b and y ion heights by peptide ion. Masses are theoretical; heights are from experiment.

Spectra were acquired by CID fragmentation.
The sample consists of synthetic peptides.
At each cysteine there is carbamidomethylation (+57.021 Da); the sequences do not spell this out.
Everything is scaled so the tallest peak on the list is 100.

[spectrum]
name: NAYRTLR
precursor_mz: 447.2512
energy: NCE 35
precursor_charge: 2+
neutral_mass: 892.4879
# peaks
(175.119;70) = y(1)
(186.087;16) = b(2)
(253.130;2) = b(4)++
(273.180;4) = y(4)++
(288.203;16) = y(2)
(303.653;10) = b(5)++
(349.151;12) = b(3)
(354.711;14) = y(5)++
(360.195;1) = b(6)++
(389.251;45) = y(3)
(390.230;30) = y(6)++
(505.252;19) = b(4)
(545.352;7) = y(4)
(606.299;17) = b(5)
(708.415;8) = y(5)
(719.383;100) = b(6)

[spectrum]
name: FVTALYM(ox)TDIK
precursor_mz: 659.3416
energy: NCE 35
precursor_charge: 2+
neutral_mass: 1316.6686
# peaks
(247.144;18) = b(2)
(260.197;8) = y(2)
(348.192;11) = b(3)
(375.224;13) = y(3)
(419.229;8) = b(4)
(450.231;3) = y(7)++
(476.271;16) = y(4)
(532.313;33) = b(5)
(536.273;51) = y(9)++
(585.807;3) = y(10)++
(623.307;25) = y(5)
(695.376;10) = b(6)
(786.370;100) = y(6)
(842.412;11) = b(7)
(899.454;39) = y(7)
(943.459;8) = b(8)
(970.491;28) = y(8)
(1058.486;13) = b(9)
(1071.539;79) = y(9)
(1170.608;2) = y(10)
(1171.570;20) = b(10)

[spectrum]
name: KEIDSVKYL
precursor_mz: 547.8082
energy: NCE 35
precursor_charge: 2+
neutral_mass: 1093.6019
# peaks
(258.145;5) = b(2)
(295.165;59) = y(2)
(336.682;1) = b(6)++
(371.229;9) = b(3)
(400.729;1) = b(7)++
(423.260;21) = y(3)
(482.261;98) = b(8)++
(483.761;5) = y(8)++
(486.256;29) = b(4)
(522.329;5) = y(4)
(573.288;3) = b(5)
(609.361;19) = y(5)
(672.356;42) = b(6)
(724.388;12) = y(6)
(800.451;100) = b(7)
(837.472;22) = y(7)
(963.515;4) = b(8)
(966.514;32) = y(8)

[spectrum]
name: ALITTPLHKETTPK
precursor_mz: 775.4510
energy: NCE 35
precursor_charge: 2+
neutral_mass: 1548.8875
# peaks
(244.166;7) = y(2)
(298.213;4) = b(3)
(345.213;2) = y(3)
(399.260;3) = b(4)
(420.732;2) = y(7)++
(446.261;6) = y(4)
(500.308;3) = b(5)
(525.801;17) = y(9)++
(575.304;5) = y(5)
(576.325;8) = y(10)++
(597.361;2) = b(6)
(626.848;25) = y(11)++
(653.872;2) = b(12)++
(683.390;23) = y(12)++
(702.398;2) = b(13)++
(703.398;10) = y(6)
(710.445;2) = b(7)
(739.932;5) = y(13)++
(840.457;11) = y(7)
(847.504;4) = b(8)
(953.541;3) = y(8)
(975.599;5) = b(9)
(1050.594;100) = y(9)
(1104.641;8) = b(10)
(1151.642;19) = y(10)
(1205.689;4) = b(11)
(1252.690;20) = y(11)
(1306.737;17) = b(12)
(1365.774;3) = y(12)

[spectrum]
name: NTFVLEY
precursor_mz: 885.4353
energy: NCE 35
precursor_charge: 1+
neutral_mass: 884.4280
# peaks
(311.124;2) = y(2)
(363.166;18) = b(3)
(424.208;2) = y(3)
(462.235;36) = b(4)
(523.276;6) = y(4)
(575.319;31) = b(5)
(670.345;6) = y(5)
(704.361;100) = b(6)
(771.392;1) = y(6)

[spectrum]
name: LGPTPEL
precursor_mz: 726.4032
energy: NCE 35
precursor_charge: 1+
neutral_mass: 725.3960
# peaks
(358.197;100) = y(3)
(369.213;7) = b(4)
(459.245;3) = y(4)
(466.266;2) = b(5)
(556.298;41) = y(5)
(595.309;18) = b(6)
(613.319;10) = y(6)

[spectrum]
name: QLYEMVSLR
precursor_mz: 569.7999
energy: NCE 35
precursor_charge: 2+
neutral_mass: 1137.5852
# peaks
(175.119;10) = y(1)
(242.150;14) = b(2)
(288.203;19) = y(2)
(375.235;100) = y(3)
(405.213;10) = b(3)
(449.229;14) = y(7)++
(474.303;48) = y(4)
(505.771;14) = y(8)++
(534.256;24) = b(4)
(605.344;48) = y(5)
(665.296;5) = b(5)
(734.387;38) = y(6)
(764.365;19) = b(6)
(897.450;38) = y(7)
(964.481;10) = b(8)
(1010.534;5) = y(8)

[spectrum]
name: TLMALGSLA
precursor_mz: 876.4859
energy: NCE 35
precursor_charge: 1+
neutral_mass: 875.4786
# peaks
(417.217;2) = b(4)
(460.277;10) = y(5)
(530.301;12) = b(5)
(531.314;6) = y(6)
(587.322;8) = b(6)
(662.354;8) = y(7)
(674.354;31) = b(7)
(787.438;100) = b(8)

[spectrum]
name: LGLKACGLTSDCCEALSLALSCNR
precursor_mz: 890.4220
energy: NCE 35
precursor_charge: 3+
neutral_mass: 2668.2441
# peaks
(284.197;2) = b(3)
(289.162;2) = y(2)
(325.158;1) = y(5)++
(360.677;2) = y(6)++
(407.236;1) = b(8)++
(412.292;2) = b(4)
(417.219;2) = y(7)++
(449.193;32) = y(3)
(457.760;3) = b(9)++
(460.735;1) = y(8)++
(483.329;6) = b(5)
(501.276;2) = b(10)++
(517.277;1) = y(9)++
(536.225;92) = y(4)
(552.795;2) = y(10)++
(558.790;5) = b(11)++
(617.316;3) = y(11)++
(638.805;3) = b(12)++
(643.360;8) = b(6)
(649.309;83) = y(5)
(697.332;4) = y(12)++
(700.381;15) = b(7)
(718.820;7) = b(13)++
(720.346;100) = y(6)
(777.347;24) = y(13)++
(783.341;18) = b(14)++
(813.465;24) = b(8)
(818.860;25) = b(15)++
(833.430;50) = y(7)
(834.861;8) = y(14)++
(875.402;20) = b(16)++
(878.377;33) = y(15)++
(914.513;16) = b(9)
(918.918;15) = b(17)++
(920.462;81) = y(8)
(928.900;7) = y(16)++
(975.460;30) = b(18)++
(985.442;6) = y(17)++
(1001.545;26) = b(10)
(1010.979;31) = b(19)++
(1013.953;9) = y(18)++
(1033.546;26) = y(9)
(1067.521;69) = b(20)++
(1093.969;10) = y(19)++
(1104.583;17) = y(10)
(1111.037;40) = b(21)++
(1116.572;12) = b(11)
(1129.487;10) = y(20)++
(1191.052;7) = b(22)++
(1193.535;7) = y(21)++
(1233.626;7) = y(11)
(1248.073;9) = b(23)++
(1250.077;3) = y(22)++
(1276.602;4) = b(12)
(1278.587;3) = y(23)++
(1393.656;2) = y(12)
(1436.633;2) = b(13)
(1553.687;2) = y(13)
(1565.676;1) = b(14)
(1636.713;2) = b(15)

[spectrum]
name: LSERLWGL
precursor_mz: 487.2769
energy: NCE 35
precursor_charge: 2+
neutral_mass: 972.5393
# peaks
(189.123;42) = y(2)
(201.123;13) = b(2)
(243.637;5) = b(4)++
(300.179;5) = b(5)++
(330.166;2) = b(3)
(375.203;30) = y(3)
(387.219;2) = y(6)++
(393.219;14) = b(6)++
(421.730;46) = b(7)++
(430.735;11) = y(7)++
(599.351;45) = b(5)
(644.388;11) = y(5)
(773.430;41) = y(6)
(785.430;100) = b(6)
(842.452;26) = b(7)
(860.462;25) = y(7)

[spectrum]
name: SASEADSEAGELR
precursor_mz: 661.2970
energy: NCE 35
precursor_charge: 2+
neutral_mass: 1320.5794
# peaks
(246.108;4) = b(3)
(288.203;17) = y(2)
(375.151;11) = b(4)
(381.193;7) = y(7)++
(417.246;5) = y(3)
(438.707;2) = y(8)++
(446.188;8) = b(5)
(474.267;30) = y(4)
(538.746;1) = y(10)++
(545.304;38) = y(5)
(561.215;16) = b(6)
(582.262;54) = y(11)++
(617.781;4) = y(12)++
(648.247;7) = b(7)
(674.347;16) = y(6)
(761.379;39) = y(7)
(777.290;10) = b(8)
(848.327;11) = b(9)
(876.406;63) = y(8)
(905.348;3) = b(10)
(947.443;100) = y(9)
(1034.391;10) = b(11)
(1076.485;13) = y(10)
(1147.475;7) = b(12)
(1163.517;9) = y(11)

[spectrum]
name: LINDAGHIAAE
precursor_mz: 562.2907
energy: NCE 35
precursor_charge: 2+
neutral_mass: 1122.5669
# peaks
(219.098;22) = y(2)
(227.175;15) = b(2)
(290.135;3) = y(3)
(341.218;5) = b(3)
(392.185;2) = y(8)++
(403.219;4) = y(4)
(417.727;2) = b(8)++
(449.207;10) = y(9)++
(453.246;6) = b(9)++
(456.245;9) = b(4)
(488.764;28) = b(10)++
(505.749;7) = y(10)++
(527.282;12) = b(5)
(540.278;15) = y(5)
(597.299;19) = y(6)
(668.336;15) = y(7)
(721.363;8) = b(7)
(783.363;14) = y(8)
(834.447;14) = b(8)
(897.406;100) = y(9)
(905.484;67) = b(9)
(976.521;44) = b(10)
(1010.490;2) = y(10)

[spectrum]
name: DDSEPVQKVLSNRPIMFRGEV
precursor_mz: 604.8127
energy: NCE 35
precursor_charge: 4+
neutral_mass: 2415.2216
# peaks
(231.061;4) = b(2)
(368.871;1) = y(9)+++
(447.136;2) = b(4)
(450.209;1) = b(8)++
(473.591;2) = y(12)+++
(499.743;5) = b(9)++
(549.312;3) = y(14)+++
(552.803;21) = y(9)++
(556.285;6) = b(10)++
(591.998;5) = y(15)+++
(609.824;3) = y(10)++
(625.021;2) = y(16)+++
(653.340;29) = y(11)++
(657.372;22) = y(17)+++
(700.386;5) = y(18)+++
(709.882;19) = y(12)++
(724.041;7) = b(19)+++
(729.397;100) = y(19)+++
(759.417;2) = y(13)++
(767.739;1) = y(20)+++
(771.316;4) = b(7)
(899.411;1) = b(8)
(998.479;2) = b(9)